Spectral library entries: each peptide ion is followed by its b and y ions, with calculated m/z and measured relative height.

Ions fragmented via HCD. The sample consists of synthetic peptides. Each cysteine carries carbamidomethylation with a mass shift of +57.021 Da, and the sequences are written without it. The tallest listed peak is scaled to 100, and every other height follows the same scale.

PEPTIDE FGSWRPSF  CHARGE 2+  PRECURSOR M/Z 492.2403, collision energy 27
166.086 47 y1
205.097 33 b2
253.118 4 y2
292.129 9 b3
350.171 14 y3
390.195 9 y6^2
409.701 14 b7^2
506.272 17 y4
634.310 15 b5
692.352 31 y5
779.383 64 y6
818.394 17 b7
836.405 100 y7

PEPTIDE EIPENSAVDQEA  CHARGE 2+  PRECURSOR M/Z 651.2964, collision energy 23
219.098 29 y2
243.134 58 b2
462.183 53 y4
561.251 39 y5
840.410 100 b8
1059.459 43 y10
1083.495 40 b10

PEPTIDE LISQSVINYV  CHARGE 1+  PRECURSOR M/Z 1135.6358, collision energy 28
227.175 22 b2
281.150 14 y2
442.266 27 b4
529.298 46 b5
628.366 100 b6
741.451 34 b7
855.493 27 b8
1018.557 57 b9

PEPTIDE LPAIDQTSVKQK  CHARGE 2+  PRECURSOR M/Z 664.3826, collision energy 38
147.113 18 y1
211.144 69 b2
275.171 32 y2
282.181 100 b3
395.265 8 b4
403.266 57 y3
409.740 3 y7^2
467.254 5 y8^2
502.335 17 y4
510.292 10 b5
523.796 10 y9^2
559.314 11 y10^2
589.367 25 y5
607.841 67 y11^2
638.351 5 b6
690.414 32 y6
739.398 2 b7
818.473 27 y7
826.430 2 b8
925.499 3 b9
933.500 76 y8
1046.584 48 y9
1117.621 46 y10
1214.674 12 y11

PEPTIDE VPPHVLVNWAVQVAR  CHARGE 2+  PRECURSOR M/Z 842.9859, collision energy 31
175.119 6 y1
197.128 13 b2
246.156 1 y2
345.224 1 y3
431.240 12 b4
473.283 3 y4
530.309 6 b5
572.352 1 y5
643.389 10 y6
643.393 10 b6
696.399 18 y12^2
742.461 1 b7
744.925 14 y13^2
793.452 100 y14^2
829.468 5 y7
943.511 17 y8
1042.579 18 y9
1042.583 18 b9
1113.620 2 b10
1155.663 40 y10
1254.732 18 y11
1391.791 11 y12
1488.843 53 y13

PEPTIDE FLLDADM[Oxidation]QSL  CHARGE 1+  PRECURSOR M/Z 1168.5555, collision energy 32
132.102 6 y1
219.134 6 y2
261.160 100 b2
347.193 35 y3
374.244 25 b3
489.271 44 b4
494.228 35 y4
560.308 24 b5
609.255 19 y5
675.335 66 b6
680.292 14 y6
822.370 26 b7
908.403 16 y8
950.429 15 b8

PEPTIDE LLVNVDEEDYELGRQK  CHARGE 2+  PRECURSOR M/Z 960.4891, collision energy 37
147.113 2 y1
227.175 100 b2
275.171 2 y2
326.244 12 b3
431.272 5 y3
440.287 11 b4
488.294 21 y4
504.759 1 y8^2
539.355 4 b5
601.378 30 y5
633.802 3 y10^2
691.315 2 y11^2
730.421 14 y6
740.849 2 y12^2
797.871 3 y13^2
847.405 1 y14^2
893.484 51 y7
1008.511 21 y8
1137.553 16 y9
1266.596 24 y10
1381.623 35 y11
1480.691 12 y12
1594.734 15 y13
1693.803 6 y14

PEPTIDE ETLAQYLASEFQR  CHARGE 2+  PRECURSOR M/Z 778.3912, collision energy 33
175.119 37 y1
231.098 37 b2
344.182 22 b3
415.219 13 b4
450.246 21 y3
666.321 57 y5
737.358 91 y6
850.442 100 y7
1013.505 97 y8
1141.564 57 y9
1212.601 47 y10